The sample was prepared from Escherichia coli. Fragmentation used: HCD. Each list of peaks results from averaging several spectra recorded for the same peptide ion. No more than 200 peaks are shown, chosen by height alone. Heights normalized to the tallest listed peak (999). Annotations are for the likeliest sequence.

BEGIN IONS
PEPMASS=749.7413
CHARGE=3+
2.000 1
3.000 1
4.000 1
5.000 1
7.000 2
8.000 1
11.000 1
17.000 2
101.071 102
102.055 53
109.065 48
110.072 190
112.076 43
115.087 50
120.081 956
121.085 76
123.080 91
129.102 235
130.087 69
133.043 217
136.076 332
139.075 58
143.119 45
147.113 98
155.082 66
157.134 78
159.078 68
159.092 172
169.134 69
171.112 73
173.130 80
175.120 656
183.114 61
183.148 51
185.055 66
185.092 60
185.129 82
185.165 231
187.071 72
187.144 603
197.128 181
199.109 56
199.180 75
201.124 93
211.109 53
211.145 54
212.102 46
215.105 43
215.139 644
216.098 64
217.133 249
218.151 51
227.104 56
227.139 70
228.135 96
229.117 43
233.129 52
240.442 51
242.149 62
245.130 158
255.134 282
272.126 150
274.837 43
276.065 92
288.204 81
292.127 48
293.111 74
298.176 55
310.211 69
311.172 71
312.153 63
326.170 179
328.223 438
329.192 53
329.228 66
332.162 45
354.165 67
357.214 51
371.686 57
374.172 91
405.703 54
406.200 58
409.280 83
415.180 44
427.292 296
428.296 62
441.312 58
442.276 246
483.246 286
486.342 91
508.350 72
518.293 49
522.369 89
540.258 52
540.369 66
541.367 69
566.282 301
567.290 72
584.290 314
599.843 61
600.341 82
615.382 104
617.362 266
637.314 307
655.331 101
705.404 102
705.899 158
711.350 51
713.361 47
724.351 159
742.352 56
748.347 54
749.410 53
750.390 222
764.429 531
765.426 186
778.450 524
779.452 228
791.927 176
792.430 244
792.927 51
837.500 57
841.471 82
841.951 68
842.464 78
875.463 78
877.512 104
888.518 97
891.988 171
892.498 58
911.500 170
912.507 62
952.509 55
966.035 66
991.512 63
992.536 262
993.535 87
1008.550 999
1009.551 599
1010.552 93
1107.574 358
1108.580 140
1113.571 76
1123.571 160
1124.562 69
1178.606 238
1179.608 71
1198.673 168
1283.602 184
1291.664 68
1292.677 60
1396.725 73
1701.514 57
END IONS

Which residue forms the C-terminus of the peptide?
R, arginine.

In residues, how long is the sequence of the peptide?
Residue count: 19.

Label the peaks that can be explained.
102.055 (imm. E) | 120.081 (imm. F) | 121.085 (imm. F isotope) | 133.043 (imm. C(cam)) | 175.120 (y1) | 187.144 (a2) | 197.128 (b2-H2O) | 215.139 (b2) | 288.204 (y2) | 310.211 (b3-H2O) | 312.153 (internal VPD) | 326.170 (internal PDI) | 328.223 (b3) | 329.228 (b3 isotope) | 409.280 (b4-H2O) | 427.292 (b4) | 428.296 (b4 isotope) | 522.369 (b5-H2O) | 540.369 (b5) | 600.341 (y5-NH3) | 617.362 (y5) | 764.429 (y6) | 765.426 (y6 isotope) | 911.500 (y7) | 912.507 (y7 isotope) | 1008.550 (y8) | 1009.551 (y8 isotope) | 1010.552 (y8 2nd isotope) | 1123.571 (y9) | 1124.562 (y9 isotope) | 1283.602 (y10)

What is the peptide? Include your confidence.
TILVIVPDIC[Carbamidomethyl]DPFFSEIIR
Match confidence: 99%

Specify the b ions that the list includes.
b2, b3, b4 and b5.

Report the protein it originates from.
HTH-type transcriptional repressor CytR (cytR, P0ACN7), residues 69 to 87.

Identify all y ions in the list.
y1, y2, y5, y6, y7, y8, y9 and y10.

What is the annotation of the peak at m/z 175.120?
The peak at m/z 175.120 is the ion y1, which here means the last residue (R), charge 1+.